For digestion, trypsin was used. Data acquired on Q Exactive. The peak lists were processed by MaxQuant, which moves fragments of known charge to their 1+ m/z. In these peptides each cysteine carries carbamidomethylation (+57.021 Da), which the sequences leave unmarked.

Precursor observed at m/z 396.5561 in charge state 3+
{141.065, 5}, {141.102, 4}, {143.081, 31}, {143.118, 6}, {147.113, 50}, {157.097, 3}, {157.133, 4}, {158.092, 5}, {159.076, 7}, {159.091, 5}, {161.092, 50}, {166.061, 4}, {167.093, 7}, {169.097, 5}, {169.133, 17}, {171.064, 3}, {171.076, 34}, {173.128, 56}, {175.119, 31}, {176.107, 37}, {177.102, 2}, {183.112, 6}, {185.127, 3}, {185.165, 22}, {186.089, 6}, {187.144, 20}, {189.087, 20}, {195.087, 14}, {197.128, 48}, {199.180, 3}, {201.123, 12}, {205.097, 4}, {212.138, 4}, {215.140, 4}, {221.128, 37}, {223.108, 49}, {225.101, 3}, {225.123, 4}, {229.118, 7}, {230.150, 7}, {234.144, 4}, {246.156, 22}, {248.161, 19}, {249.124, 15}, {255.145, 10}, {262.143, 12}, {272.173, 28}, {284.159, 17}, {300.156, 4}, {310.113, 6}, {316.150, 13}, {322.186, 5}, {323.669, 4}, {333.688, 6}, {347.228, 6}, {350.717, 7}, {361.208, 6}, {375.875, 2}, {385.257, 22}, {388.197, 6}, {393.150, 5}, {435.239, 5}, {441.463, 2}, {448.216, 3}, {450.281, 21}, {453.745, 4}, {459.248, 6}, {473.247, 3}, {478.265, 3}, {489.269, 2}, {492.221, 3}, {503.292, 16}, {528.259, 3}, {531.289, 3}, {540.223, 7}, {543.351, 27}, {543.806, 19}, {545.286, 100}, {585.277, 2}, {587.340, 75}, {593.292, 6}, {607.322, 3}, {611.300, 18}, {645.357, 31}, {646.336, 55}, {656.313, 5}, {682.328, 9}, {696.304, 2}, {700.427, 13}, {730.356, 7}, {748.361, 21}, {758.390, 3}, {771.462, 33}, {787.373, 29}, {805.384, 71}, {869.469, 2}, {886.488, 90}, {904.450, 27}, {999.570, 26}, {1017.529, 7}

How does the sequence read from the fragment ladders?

Precursor m/z 396.5561, charge 3+, neutral mass 1186.646 Da.

The y-ion series, read from the C-terminus, with a start of 19.018 (water plus a proton):
y1 147.113: +128.095 = K
y3 450.281: +303.168 = perhaps F + R (order unknown)
y4 587.340: +137.059 = H
y5 700.427: +113.087 = L/I
y6 771.462: +71.035 = A
y7 886.488: +115.026 = D
y8 999.570: +113.082 = L/I
Subtracting the last y ion from MH+: 188.08 = perhaps S + T (order unknown)

Sequence with mass gaps: <gap 188.08>LDALH<gap 303.168>K. Leu and Ile weigh the same, so both are written L.

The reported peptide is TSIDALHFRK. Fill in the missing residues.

The gap of 188.08 is TS, calculated 188.080.
The gap of 303.168 is FR, calculated 303.170.
The peptide's calculated mass is 1186.646 Da.

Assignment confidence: 0.99
Peaks accounted for:
ion	m/z
y7	886.488
y4	587.340
a2	161.092
y1	147.113
b2-H2O	171.076
y6	771.462
y8	999.570
y3	450.281
b2	189.087
y9²⁺	543.806
b3-H2O	284.159
internal-SID	316.150
y5	700.427
y5²⁺	350.717
internal-ALH	322.186
y7-NH3²⁺	435.239
internal-IDA	300.156
y7-NH3	869.469